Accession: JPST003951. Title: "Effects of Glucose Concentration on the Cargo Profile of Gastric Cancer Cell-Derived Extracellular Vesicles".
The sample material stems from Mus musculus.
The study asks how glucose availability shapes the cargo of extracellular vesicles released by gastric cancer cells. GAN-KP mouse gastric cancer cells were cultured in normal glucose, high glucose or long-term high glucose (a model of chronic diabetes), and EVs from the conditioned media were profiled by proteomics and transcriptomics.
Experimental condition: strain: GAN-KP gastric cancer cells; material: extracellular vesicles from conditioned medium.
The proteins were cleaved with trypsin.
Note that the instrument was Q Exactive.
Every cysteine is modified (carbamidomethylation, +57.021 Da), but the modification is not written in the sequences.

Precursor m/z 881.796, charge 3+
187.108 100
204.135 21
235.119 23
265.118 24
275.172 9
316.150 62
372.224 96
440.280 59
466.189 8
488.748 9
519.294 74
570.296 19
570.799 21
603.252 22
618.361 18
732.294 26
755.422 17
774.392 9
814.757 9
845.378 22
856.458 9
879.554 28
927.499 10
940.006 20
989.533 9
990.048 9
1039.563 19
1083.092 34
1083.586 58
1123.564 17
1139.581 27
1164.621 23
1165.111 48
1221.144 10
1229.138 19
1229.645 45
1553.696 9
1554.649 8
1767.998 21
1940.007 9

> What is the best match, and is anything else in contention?
1) SVEYSTVVRPICLPDATHVFPAGK: 0.99

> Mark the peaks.
b2 at 187.11 | y2 at 204.14 | y3 at 275.17 | b3 at 316.15 | y4 at 372.22 | y5 at 519.29 | y11^2+ at 570.30 | y11^2+ 13C at 570.80 | y6 at 618.36 | y7 at 755.42 | y8 at 856.46 | y9 at 927.50 | y19^2+ at 1039.56 | y20^2+ at 1083.09 | y20^2+ 13C at 1083.59 | y11 at 1139.58 | y21^2+ at 1164.62 | y22^2+ at 1229.14 | y22^2+ 13C at 1229.65

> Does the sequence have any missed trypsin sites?
No missed cleavages.

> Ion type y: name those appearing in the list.
y2, y3, y4, y5, y6, y7, y8, y9, y11, y19, y20, y21 and y22.